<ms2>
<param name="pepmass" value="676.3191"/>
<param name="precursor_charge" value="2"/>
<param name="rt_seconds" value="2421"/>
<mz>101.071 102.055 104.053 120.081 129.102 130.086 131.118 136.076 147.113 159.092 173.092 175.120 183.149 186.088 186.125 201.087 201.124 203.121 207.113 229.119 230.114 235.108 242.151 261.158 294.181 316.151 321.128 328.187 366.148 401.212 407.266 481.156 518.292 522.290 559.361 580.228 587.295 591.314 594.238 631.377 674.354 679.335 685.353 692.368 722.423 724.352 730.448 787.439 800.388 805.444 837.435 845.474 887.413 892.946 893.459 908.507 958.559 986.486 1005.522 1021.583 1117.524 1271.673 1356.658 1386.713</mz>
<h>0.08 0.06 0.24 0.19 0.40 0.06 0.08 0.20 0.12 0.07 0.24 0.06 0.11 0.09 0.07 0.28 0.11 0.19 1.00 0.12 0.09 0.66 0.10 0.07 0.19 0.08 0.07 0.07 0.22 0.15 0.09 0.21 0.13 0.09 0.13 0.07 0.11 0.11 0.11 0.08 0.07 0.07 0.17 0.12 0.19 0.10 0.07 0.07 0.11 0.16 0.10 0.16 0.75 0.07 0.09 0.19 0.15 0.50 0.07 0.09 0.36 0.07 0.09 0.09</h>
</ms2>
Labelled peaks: 104.053 (immonium M), 120.081 (immonium F), 129.102 (y1-H2O), 130.086 (y1-NH3), 136.076 (immonium Y), 147.113 (y1), 201.124 (int DI-CO), 207.113 (a2), 229.119 (int DI), 235.108 (b2), 261.158 (int IF), 294.181 (y2), 366.148 (b3), 407.266 (y3), 481.156 (int SDYD), 522.290 (y4), 685.353 (y5), 800.388 (y6), 887.413 (y7), 986.486 (y8), 1117.524 (y9)
Peptide call: SFMVSDYDIFK (99%)
PTMs: none; Calculated mass: 1350.6166 Da; Cleavages seen: 9 of 10; Protein match: 2-amino-4-hydroxy-6-hydroxymethyldihydropteridine pyrophosphokinase (Celly_1930, F0RD52); Protein positions: 256-266; Protein's organism: Cellulophaga lytica; Precursor neutral mass: 1350.624 Da
Likely interfering peptide: LQTDVIDLYQLHWPER [z=3] - 175.120 (y1), 242.151 (b2), 401.212 (y3), 587.295 (y4), 724.352 (y5), 837.435 (y6)

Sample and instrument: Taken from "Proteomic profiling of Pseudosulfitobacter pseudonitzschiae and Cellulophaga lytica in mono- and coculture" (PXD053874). Organisms in this study: Cellulophaga lytica and Pseudosulfitobacter pseudonitzschiae. Sample conditions: material: cells from agar colonies; medium: RMAR agar (1.2% agar). Protein cleavage by trypsin. Run on Orbitrap Exploris 480, fragmented with HCD.